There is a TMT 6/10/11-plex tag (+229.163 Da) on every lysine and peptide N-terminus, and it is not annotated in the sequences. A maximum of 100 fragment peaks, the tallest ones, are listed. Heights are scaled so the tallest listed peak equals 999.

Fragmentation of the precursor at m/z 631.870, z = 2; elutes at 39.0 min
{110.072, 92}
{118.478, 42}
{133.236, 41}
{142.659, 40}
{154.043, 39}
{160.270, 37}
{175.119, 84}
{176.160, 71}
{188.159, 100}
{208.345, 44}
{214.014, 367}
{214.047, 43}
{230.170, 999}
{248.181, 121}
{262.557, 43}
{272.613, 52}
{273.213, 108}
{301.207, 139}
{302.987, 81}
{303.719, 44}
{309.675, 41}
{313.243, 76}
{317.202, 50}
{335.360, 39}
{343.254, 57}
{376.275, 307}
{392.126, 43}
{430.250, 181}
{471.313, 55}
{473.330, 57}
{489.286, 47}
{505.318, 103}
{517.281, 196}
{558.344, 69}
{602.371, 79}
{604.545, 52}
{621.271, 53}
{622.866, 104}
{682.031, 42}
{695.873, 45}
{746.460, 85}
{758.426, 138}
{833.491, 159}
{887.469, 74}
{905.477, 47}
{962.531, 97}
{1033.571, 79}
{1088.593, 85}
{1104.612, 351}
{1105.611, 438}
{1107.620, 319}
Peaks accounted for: 376.275 (y(1) +K) | 505.318 (y(2) +E) | 746.460 (y(4) +LQ) | 833.491 (y(5) +S) | 962.531 (y(6) +E) | 301.207 (b(1) +A) | 430.250 (b(2) +E) | 517.281 (b(3) +S) | 758.426 (b(5) +LQ) | 887.469 (b(6) +E) | 273.213 (a(1)) | 489.286 (a(3)) | 622.866 (precursor-H2O^2) | 230.170 (cleaved tag)
Best match: AESLQEK - 99%
Formula: C49[13C]8H97N11[15N]2O18
Calculated mass: 1261.7284 Da
Explained intensity: 44%
From protein: Synaptopodin 2-like protein (SYNPO2L, F7DZH1)
Protein's organism: Equus caballus
Neutral mass: 1261.725 Da

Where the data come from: Material from Equus caballus was analysed. Conditions of this sample: strain: Warmblood; material: gluteus medius muscle; mixed groups: myofibrillar myopathy and control horses in one TMT10 set; extract: RIPA buffer protein extract, tryptic peptides. Peptides were produced with trypsin as the protease. Data acquired on Q Exactive HF.